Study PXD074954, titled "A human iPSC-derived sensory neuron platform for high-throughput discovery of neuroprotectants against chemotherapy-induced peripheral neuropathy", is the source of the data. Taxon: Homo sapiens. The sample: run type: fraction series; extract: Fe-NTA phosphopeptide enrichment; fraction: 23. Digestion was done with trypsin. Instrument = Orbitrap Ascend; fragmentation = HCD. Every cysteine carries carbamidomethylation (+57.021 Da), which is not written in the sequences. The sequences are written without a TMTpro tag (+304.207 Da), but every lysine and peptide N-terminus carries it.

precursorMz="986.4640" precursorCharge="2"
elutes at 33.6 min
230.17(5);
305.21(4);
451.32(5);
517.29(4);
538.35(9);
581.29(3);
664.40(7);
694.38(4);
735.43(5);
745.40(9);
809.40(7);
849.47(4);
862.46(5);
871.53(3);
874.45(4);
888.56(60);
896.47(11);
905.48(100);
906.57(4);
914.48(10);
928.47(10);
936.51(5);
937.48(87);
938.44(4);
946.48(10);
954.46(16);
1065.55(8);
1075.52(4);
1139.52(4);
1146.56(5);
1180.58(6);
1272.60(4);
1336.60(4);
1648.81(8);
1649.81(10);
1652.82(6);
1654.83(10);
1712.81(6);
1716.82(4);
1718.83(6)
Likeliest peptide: M(+15.99)EIDESNAGS(+79.97)SK
Estimated confidence: firm
Elemental formula: C65[13C]14H133N16[15N]4O33PS; Calculated monoisotopic mass: 1970.9153 Da; Intensity explained: 43%; Cleavages seen: 7 of 11; Taxon: Homo sapiens; Measured neutral mass: 1970.913 Da
Interpreted peaks: 937.48 precursor-H3PO4^2, 954.46 precursor-CH4SO^2, 745.40 b(4)-CH4SO, 538.35 y(2), 1065.55 y(8)-H3PO4, 664.40 y(4)-H3PO4, 809.40 b(4), 1180.58 y(9)-H3PO4, 936.51 y(7)-H3PO4, 735.43 y(5)-H3PO4, 451.32 y(1), 1146.56 b(8)-CH4SO, 305.21 cleaved tag, 874.45 b(5)-CH4SO, 1336.60 b(10)-H3PO4, 517.29 b(2)-CH4SO, 694.38 b(3), 938.44 b(5), 849.47 y(6)-H3PO4, 1139.52 b(7), 1075.52 b(7)-CH4SO, 581.29 b(2)